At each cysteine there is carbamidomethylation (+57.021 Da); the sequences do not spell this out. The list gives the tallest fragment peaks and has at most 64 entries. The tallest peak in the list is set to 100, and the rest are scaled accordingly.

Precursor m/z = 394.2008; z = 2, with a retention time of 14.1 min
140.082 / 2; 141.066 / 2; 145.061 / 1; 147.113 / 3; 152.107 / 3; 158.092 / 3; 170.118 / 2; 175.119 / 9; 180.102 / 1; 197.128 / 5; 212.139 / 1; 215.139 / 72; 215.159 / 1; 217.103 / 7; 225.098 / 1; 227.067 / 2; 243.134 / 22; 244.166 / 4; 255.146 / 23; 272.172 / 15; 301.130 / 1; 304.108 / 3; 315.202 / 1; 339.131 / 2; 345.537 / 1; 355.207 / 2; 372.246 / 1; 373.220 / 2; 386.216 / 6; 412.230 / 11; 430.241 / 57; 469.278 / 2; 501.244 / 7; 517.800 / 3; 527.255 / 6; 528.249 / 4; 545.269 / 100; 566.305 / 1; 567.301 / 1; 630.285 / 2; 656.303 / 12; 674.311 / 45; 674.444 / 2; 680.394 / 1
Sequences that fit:
* LEDGTPR, probability 0.99
Mods: none | Chemical formula: C32H54N10O13 | Precursor error: -0.2 ppm | Explained intensity: 84% | Bond coverage: 6 of 6 | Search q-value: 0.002
Marked peaks:
- y5, 545.27
- a2, 215.14
- y4, 430.24
- y6, 674.31
- y2-NH3, 255.15
- b2, 243.13
- y2, 272.17
- y6-H2O, 656.30
- y4-H2O, 412.23
- y1, 175.12
- y5-H2O, 527.26
- y1-NH3, 158.09
- y3, 373.22
- y3-H2O, 355.21

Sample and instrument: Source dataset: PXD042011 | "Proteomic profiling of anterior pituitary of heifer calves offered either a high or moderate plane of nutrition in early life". Derived from Bos taurus. For digestion, trypsin was used. The mass spectrometer used was Q Exactive HF, with HCD as the fragmentation method.